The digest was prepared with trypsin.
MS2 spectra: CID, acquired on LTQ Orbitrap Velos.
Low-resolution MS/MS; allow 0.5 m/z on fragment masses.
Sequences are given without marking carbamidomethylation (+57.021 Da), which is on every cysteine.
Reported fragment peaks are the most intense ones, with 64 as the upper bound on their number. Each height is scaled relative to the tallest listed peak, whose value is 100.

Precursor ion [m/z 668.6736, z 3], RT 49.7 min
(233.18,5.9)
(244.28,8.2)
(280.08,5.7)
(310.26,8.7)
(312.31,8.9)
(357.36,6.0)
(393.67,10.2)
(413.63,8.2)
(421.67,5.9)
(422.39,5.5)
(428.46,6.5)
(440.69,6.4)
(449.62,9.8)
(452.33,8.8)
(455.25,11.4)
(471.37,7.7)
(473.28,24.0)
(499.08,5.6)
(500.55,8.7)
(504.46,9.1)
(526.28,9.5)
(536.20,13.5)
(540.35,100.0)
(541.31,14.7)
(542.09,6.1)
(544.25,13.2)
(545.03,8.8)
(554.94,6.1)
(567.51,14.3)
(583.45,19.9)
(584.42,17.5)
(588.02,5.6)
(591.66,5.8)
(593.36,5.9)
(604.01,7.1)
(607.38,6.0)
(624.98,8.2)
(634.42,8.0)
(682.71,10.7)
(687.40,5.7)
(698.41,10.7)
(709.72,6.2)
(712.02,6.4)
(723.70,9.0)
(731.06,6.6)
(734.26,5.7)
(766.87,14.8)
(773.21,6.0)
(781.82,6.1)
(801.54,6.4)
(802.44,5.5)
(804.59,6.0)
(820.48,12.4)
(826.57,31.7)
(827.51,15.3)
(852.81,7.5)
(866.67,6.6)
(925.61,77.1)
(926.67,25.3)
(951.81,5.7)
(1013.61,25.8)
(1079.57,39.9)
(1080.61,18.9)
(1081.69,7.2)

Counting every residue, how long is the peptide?
17 amino acid residues.

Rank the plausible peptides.
- KDLLIENVPYCDAPTQK [99%]

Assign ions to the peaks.
540.35 -> y9^2+; 925.61 -> b8; 1079.57 -> y9; 826.57 -> b7; 926.67 -> b8 iso1; 473.28 -> y4; 583.45 -> b5; 1080.61 -> y9 iso1; 827.51 -> b7 iso1; 766.87 -> b13^2+; 544.25 -> y5; 526.28 -> y5-H2O; 452.33 -> b4-H2O; 244.28 -> b2; 731.06 -> b12^2+; 357.36 -> b3; 593.36 -> b10^2+

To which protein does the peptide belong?
Complex III assembly factor LYRM7 (LYRM7, A0A4X1UM46), residues 87 to 103; number of other genes with the same peptide: 1.

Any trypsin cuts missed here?
Yes: after K1 (1 in all).